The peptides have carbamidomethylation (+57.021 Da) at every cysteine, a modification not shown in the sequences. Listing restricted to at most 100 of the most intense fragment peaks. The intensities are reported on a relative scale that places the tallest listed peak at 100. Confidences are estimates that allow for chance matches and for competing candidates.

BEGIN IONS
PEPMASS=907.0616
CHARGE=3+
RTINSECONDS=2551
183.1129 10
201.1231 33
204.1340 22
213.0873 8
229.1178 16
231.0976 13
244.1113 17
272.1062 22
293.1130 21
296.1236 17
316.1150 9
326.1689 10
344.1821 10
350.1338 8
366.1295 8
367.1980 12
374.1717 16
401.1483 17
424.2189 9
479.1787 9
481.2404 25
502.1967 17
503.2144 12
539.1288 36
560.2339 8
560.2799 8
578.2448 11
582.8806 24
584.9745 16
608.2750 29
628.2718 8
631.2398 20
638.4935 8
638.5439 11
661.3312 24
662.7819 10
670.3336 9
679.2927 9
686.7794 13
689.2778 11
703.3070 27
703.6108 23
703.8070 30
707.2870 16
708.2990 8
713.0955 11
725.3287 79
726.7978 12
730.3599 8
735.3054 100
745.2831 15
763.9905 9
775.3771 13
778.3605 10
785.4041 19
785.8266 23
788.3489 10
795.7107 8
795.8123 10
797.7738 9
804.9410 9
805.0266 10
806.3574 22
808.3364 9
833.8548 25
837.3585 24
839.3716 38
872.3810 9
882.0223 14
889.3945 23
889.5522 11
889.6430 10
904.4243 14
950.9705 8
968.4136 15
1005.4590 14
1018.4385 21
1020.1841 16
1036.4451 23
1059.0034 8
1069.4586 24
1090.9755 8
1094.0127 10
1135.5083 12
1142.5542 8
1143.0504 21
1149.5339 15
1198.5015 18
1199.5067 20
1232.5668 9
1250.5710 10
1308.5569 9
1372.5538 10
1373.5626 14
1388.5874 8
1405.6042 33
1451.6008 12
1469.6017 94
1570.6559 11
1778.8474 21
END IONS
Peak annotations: 204.1340 (y2); 367.1980 (y3); 424.2189 (y4); 481.2404 (y5); 628.2718 (y6); 725.3287 (y7); 839.3716 (y8); 968.4136 (y9); 1069.4586 (y10); 1372.5538 (y12); 686.7794 (y12^2); 1469.6017 (y13); 735.3054 (y13^2); 1570.6559 (y14); 785.8266 (y14^2); 229.1178 (b2); 578.2448 (b5); 707.2870 (b6); 806.3574 (b7); 1036.4451 (b9); 1149.5339 (b10); 1250.5710 (b11); 661.3312 (y7-CH4SO); 708.2990 (y7-NH3); 775.3771 (y8-CH4SO); 1005.4590 (y10-CH4SO); 1308.5569 (y12-CH4SO); 1405.6042 (y13-CH4SO); 1451.6008 (y13-H2O); 703.3070 (y13-CH4SO^2); 726.7978 (y13-NH3^2); 833.8548 (y15-NH3^2); 1090.9755 (y20-H2O^2); 374.1717 (b3-H2O); 503.2144 (b4-H2O); 560.2339 (b5-H2O); 689.2778 (b6-H2O); 788.3489 (b7-H2O); 889.3945 (b8-H2O); 1018.4385 (b9-H2O); 1232.5668 (b11-H2O); 201.1231 (a2); 679.2927 (a6); 778.3605 (a7); 213.0873 (int TE-H2O); 231.0976 (int TE); 293.1130 (int YE); 316.1150 (int EGE); 326.1689 (int TEL-H2O); 344.1821 (int TEL); 350.1338 (int YEG); 401.1483 (int PCE[Methyl]); 479.1787 (int YEGE); 502.1967 (int TPCE[Methyl]); 631.2398 (int PCE[Methyl]TE); 745.2831 (int PCE[Methyl]TEN); 703.8070 (y13-CH4SO^2 iso1); 1373.5626 (y12 iso1)
Sequences that fit:
  EVYEGEVTELTPCE[Methyl]TENPM[Oxidation]GGYGK (confidence 90%)
Chemical formula: C115H175N27O45S2 | Calculated monoisotopic mass: 2718.1677 Da | Matched intensity: 66% | Backbone bonds with an ion: 17 of 23 | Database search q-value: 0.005 | Source protein: RuvB-like 1 (RUVBL1, Q9Y265) | Residues: 129-152 | Neutral mass: 2718.163 Da | Residues the ladder does not order: E1-V2, Y3-G5, T8-E9, C13-E14, G23-K24

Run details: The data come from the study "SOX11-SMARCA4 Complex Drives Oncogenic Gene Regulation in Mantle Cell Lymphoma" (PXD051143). Organism of origin: Homo sapiens. Conditions of this sample: strain: JVM2; material: nuclear protein extract; genotype: BioID2 only (control); treatment: doxycycline 0.1 ug/mL and biotin 50 uM; time: 24 h; extract: streptavidin pull-down of biotinylated proteins. The proteins had been digested by trypsin. Fragmentation: HCD; instrument: Orbitrap Fusion Lumos.